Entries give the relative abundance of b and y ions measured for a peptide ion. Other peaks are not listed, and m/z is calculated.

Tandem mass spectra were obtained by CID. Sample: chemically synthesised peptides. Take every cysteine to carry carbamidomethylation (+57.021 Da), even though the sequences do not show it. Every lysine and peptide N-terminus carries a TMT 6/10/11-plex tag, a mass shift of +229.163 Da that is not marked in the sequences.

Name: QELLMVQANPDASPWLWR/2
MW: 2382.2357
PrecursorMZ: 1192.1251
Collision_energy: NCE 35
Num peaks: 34
358.229 5 b1
361.198 1 y2
474.282 4 y3
487.271 28 b2
600.355 34 b3
656.825 2 y11++
660.362 2 y4
713.440 55 b4
720.855 5 y12++
757.414 20 y5
835.909 3 y14++
844.446 77 y6
892.451 3 y15++
915.484 100 y7
943.548 56 b6
948.993 2 y16++
1013.514 6 y17++
1030.510 6 y8
1071.607 38 b7
1127.563 78 y9
1142.644 33 b8
1241.606 29 y10
1256.687 45 b9
1312.643 33 y11
1353.740 3 b10
1440.702 32 y12
1468.767 31 b11
1539.770 33 y13
1626.836 9 b13
1670.811 24 y14
1723.889 1 b14
1783.895 13 y15
1896.979 7 y16
1909.968 2 b15

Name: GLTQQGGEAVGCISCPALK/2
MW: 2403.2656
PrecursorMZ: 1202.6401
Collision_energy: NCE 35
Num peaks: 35
376.276 29 y1
400.276 8 b2
489.360 19 y2
501.323 11 b3
560.397 5 y3
629.382 23 b4
657.450 78 y4
667.362 1 y10++
757.441 36 b5
795.913 1 y13++
814.462 12 b6
817.480 29 y5
871.484 13 b7
888.453 2 y15++
904.512 42 y6
1000.526 60 b8
1017.596 28 y7
1059.548 2 y18++
1071.563 56 b9
1170.632 100 b10
1177.627 13 y8
1227.653 7 b11
1234.649 71 y9
1333.717 23 y10
1387.684 23 b12
1404.754 33 y11
1500.768 24 b13
1533.797 7 y12
1587.800 23 b14
1590.818 11 y13
1647.840 28 y14
1747.830 31 b15
1775.898 9 y15
1903.957 4 y16
1915.920 13 b17

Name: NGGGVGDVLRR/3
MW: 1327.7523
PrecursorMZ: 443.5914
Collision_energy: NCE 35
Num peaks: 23
175.119 24 y1
222.656 3 y3++
272.190 100 y4++
329.703 23 y5++
331.220 6 y2
344.213 4 b1
358.214 15 y6++
401.235 4 b2
407.748 4 y7++
436.259 6 y8++
458.256 6 b3
464.770 3 y9++
493.281 9 y10++
515.278 48 b4
543.373 9 y4
577.828 58 b10++
614.346 14 b5
658.399 3 y5
671.367 5 b6
715.421 2 y6
786.394 53 b7
885.463 3 b8
998.547 3 b9

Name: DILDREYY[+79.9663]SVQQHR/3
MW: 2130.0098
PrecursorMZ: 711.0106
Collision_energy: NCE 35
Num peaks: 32
312.178 6 y2
345.197 17 b1
377.701 4 y6++
421.750 18 b5++
440.236 11 y3
458.281 12 b2
486.272 26 b6++
499.216 4 y7++
568.295 26 y4
571.365 16 b3
580.748 7 y8++
645.269 7 y9++
667.363 19 y5
686.392 87 b4
689.318 100 b8++
723.320 61 y10++
732.834 11 b9++
754.395 15 y6
780.833 8 y11++
782.368 15 b10++
837.375 9 y12++
842.493 5 b5
846.398 34 b11++
893.917 12 y13++
910.427 30 b12++
971.536 5 b6
978.956 28 b13++
997.425 7 y7
1134.599 4 b7
1160.488 10 y8
1563.729 1 b10
1691.788 1 b11

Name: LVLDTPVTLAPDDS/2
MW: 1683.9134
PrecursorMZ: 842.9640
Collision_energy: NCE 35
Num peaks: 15
433.157 64 y4
442.323 2 b2
504.194 43 y5
555.407 1 b3
617.278 3 y6
670.434 2 b4
718.325 16 y7
771.481 11 b5
914.447 9 y9
967.603 21 b7
1015.494 2 y10
1068.650 6 b8
1181.734 57 b9
1243.605 1 y12
1252.771 100 b10

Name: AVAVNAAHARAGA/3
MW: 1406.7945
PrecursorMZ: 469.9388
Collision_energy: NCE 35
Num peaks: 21
291.659 34 y6++
301.207 7 b1
327.178 21 y7++
362.696 19 y8++
374.215 6 y4
400.276 42 b2
419.718 30 y9++
445.252 25 y5
471.313 1 b3
482.282 5 b8++
554.305 1 y12++
570.381 47 b4
582.311 100 y6
595.851 7 b10++
653.348 48 y7
659.881 16 b12++
684.424 41 b5
724.385 19 y8
755.461 14 b6
826.498 14 b7
838.428 7 y9

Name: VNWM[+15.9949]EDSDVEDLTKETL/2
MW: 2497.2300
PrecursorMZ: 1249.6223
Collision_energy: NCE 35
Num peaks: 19
443.282 11 b2
629.361 22 b3
719.450 22 y4
820.498 22 y5
933.582 100 y6
1020.466 56 b6
1048.609 33 y7
1069.030 11 b14++
1133.551 44 b15++
1177.651 33 y8
1184.075 33 b16++
1222.525 33 b8
1276.720 67 y9
1391.747 11 y10
1450.636 11 b10
1478.779 100 y11
1565.663 33 b11
1593.806 22 y12
1722.848 11 y13

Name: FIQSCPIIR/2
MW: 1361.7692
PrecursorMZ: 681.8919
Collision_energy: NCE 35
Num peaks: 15
288.203 2 y2
377.239 64 b1
401.287 2 y3
490.323 46 b2
498.340 22 y4
618.381 43 b3
658.370 18 y5
705.413 18 b4
745.403 48 y6
865.444 89 b5
873.461 83 y7
962.497 3 b6
986.545 100 y8
1075.581 52 b7
1188.665 36 b8

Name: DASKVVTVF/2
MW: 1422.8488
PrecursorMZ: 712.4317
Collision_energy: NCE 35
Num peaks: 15
345.197 9 b1
416.234 2 b2
430.766 16 b4++
480.300 38 b5++
503.266 2 b3
529.834 71 b6++
580.358 100 b7++
629.892 77 b8++
860.524 2 b4
921.597 2 y6
959.593 4 b5
1008.629 3 y7
1058.661 5 b6
1079.666 8 y8
1159.709 1 b7

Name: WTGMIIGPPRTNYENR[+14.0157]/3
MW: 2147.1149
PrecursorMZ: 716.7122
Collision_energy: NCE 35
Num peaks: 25
303.178 20 y2
416.250 6 b1
432.220 1 y3
517.297 3 b2
532.268 1 y8++
574.319 4 b3
580.794 4 y9++
595.283 3 y4
609.305 5 y10++
665.847 5 y11++
669.881 6 b10++
705.359 20 b4
709.326 2 y5
777.427 4 b12++
787.909 2 y13++
810.374 6 y6
816.420 10 y14++
818.443 24 b5
858.958 11 b13++
866.944 27 y15++
923.480 100 b14++
931.527 13 b6
966.475 2 y7
980.501 34 b15++
988.549 20 b7

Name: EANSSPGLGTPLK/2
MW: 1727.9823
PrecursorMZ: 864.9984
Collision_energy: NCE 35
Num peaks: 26
359.213 16 b1
376.276 37 y1
429.287 2 y6++
430.250 12 b2
489.360 5 y2
544.293 21 b3
586.413 87 y3
631.325 29 b4
685.896 1 y12++
687.460 13 y4
718.357 74 b5
744.482 39 y5
815.410 3 b6
857.566 5 y6
872.431 8 b7
914.587 9 y7
985.515 29 b8
1011.640 100 y8
1042.537 13 b9
1098.672 19 y9
1143.584 38 b10
1185.704 14 y10
1240.637 2 b11
1299.747 12 y11
1353.721 14 b12
1370.784 11 y12

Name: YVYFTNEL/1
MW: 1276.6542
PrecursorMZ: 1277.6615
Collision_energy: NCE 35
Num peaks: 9
393.234 12 b1
492.302 32 b2
655.365 46 b3
786.367 1 y6
802.434 46 b4
885.435 5 y7
903.481 37 b5
1017.524 33 b6
1146.567 100 b7

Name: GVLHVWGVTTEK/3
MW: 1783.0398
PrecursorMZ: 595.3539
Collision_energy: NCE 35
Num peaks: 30
287.192 2 b1
318.705 40 b4++
354.210 3 y4++
368.239 23 b5++
376.276 21 y1
386.260 2 b2
432.255 2 y6++
461.279 22 b6++
489.790 100 b7++
499.344 17 b3
505.318 31 y2
525.295 55 y7++
539.324 91 b8++
574.829 36 y8++
589.848 2 b9++
606.366 36 y3
636.403 24 b4
640.372 8 b10++
643.359 3 y9++
699.901 2 y10++
704.893 23 b11++
707.414 75 y4
735.471 28 b5
749.435 2 y11++
806.482 17 y5
863.504 31 y6
921.551 3 b6
978.572 1 b7
1049.583 17 y7
1077.641 1 b8

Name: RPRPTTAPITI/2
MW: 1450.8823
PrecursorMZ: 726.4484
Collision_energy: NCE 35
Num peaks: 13
386.271 36 b1
443.286 18 y4
469.790 9 b6++
483.324 5 b2
505.309 23 b7++
514.324 9 y5
553.835 14 b8++
610.377 45 b9++
639.425 95 b3
660.901 82 b10++
813.472 18 y8
1009.610 5 b7
1066.625 100 y10